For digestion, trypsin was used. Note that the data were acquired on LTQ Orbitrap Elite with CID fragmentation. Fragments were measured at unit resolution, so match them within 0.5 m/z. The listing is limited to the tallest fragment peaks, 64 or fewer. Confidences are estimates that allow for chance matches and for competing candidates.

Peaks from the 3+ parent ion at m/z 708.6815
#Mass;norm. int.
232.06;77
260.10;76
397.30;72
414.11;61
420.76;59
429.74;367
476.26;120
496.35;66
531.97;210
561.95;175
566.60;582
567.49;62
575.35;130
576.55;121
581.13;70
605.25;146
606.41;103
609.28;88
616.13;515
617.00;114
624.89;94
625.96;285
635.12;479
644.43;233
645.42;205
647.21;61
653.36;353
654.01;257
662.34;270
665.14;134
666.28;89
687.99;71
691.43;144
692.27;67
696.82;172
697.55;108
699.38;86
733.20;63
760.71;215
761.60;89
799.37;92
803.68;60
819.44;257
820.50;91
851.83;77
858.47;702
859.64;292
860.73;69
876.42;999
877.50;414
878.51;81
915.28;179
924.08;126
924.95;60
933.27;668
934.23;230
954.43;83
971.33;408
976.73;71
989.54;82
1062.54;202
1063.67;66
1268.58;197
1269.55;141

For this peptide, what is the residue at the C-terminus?
It is lysine (K).

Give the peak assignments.
476.26  y4
605.25  y5
819.44  y7
876.42  y8
851.83  y16++
933.27  y17++
260.10  b2
496.35  b8++
575.35  b10++
624.89  b11++
653.36  b12++
760.71  b14++
954.43  b17++
989.54  b18++
858.47  y8-H2O
924.08  y17-H2O++
644.43  b12-H2O++
232.06  a2
531.97  y10++ or b9++
1062.54  y10 or b9
820.50  y7 M+1
859.64  y8-H2O M+1
877.50  y8 M+1

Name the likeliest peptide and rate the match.
  C(+57.02)VYSRPEVASVGLTEEEAK - 0.99

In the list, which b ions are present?
b2, b8, b10, b11, b12, b14, b17 and b18.

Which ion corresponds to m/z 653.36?
The peak at m/z 653.36 is b12++: the first 12 residues (CVYSRPEVASVG), charge 2+.

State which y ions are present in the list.
y4, y5, y7, y8, y16 and y17.